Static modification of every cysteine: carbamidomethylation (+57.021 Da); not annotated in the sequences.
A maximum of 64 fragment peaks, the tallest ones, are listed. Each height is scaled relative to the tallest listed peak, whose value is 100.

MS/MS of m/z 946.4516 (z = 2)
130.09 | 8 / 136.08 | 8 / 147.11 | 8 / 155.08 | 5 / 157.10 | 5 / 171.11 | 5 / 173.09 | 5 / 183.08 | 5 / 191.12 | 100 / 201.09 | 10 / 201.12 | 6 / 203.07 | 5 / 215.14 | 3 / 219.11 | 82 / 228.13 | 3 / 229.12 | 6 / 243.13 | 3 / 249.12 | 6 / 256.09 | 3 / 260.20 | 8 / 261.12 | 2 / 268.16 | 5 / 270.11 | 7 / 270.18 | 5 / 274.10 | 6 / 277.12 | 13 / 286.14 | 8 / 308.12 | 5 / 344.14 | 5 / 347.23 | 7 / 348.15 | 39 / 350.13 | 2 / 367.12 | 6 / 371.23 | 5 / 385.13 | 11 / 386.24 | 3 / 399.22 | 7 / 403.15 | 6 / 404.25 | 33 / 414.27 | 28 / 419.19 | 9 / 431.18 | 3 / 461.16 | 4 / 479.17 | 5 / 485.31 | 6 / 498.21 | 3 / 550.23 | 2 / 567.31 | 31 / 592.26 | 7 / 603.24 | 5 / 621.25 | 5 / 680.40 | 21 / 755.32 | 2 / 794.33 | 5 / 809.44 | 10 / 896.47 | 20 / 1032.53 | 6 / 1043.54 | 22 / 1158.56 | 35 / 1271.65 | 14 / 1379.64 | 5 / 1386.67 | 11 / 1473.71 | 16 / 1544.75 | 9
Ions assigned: [(147.11, "y1"), (260.20, "y2"), (347.23, "y3"), (404.25, "y4"), (567.31, "y5"), (680.40, "y6"), (809.44, "y7"), (896.47, "y8"), (1043.54, "y9"), (1158.56, "y10"), (1271.65, "y11"), (1386.67, "y12"), (1473.71, "y13"), (1544.75, "y14"), (219.11, "b2"), (348.15, "b3"), (419.19, "b4"), (621.25, "b6"), (130.09, "y1-NH3"), (386.24, "y4-H2O"), (603.24, "b6-H2O"), (191.12, "a2"), (173.09, "internal EA-CO"), (183.08, "internal EA-H2O"), (201.09, "internal EA"), (201.12, "internal SL"), (203.07, "internal SD"), (215.14, "internal EL-CO"), (229.12, "internal DI"), (243.13, "internal EL"), (249.12, "internal FE-CO"), (256.09, "internal ASD-H2O"), (274.10, "internal ASD"), (277.12, "internal FE"), (308.12, "internal YGS"), (344.14, "internal DID"), (350.13, "internal DFS"), (403.15, "internal EASD"), (431.18, "internal SDID"), (479.17, "internal DFSE"), (136.08, "imm. Y")]
Candidates:
1. AFEASDIDFSELYGSLK: 99%
Modifications: none
Elemental formula: C86H126N18O30
Calculated mass: 1890.8887 Da
Matched intensity: 81%
Backbone bonds with an ion: 15 of 16
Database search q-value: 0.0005

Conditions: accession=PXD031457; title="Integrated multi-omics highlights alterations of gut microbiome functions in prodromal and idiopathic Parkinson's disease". Sample details: organism: human gut metagenome; material: feces. Proteins were proteolysed with trypsin. Mass spectrometer used: Q Exactive HF.